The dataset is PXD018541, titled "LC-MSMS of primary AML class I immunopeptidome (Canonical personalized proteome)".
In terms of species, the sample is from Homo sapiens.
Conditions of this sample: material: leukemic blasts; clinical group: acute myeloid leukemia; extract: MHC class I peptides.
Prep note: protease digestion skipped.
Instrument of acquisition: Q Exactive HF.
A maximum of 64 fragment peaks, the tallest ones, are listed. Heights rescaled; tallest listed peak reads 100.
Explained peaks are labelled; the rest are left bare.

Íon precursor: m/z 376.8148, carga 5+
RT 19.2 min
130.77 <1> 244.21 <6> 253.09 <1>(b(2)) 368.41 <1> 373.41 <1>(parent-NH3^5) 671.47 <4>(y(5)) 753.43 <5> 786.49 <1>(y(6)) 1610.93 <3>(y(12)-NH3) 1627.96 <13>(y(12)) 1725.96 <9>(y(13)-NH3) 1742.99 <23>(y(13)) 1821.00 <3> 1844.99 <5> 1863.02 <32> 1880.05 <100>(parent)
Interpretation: HDSWRQKRDKVRLR
Assignment confidence: 0.90
Close rivals: none
Modifications: none
Chemical formula: C80H134N32O21
Precursor mass error: -1.3 ppm
Explained intensity: 75%
Bonds covered: 4 of 13
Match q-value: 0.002
From protein: Ribosomal protein uL30-like (RPL7L1, Q6DKI1)
Location: 66-79
Taxon: Homo sapiens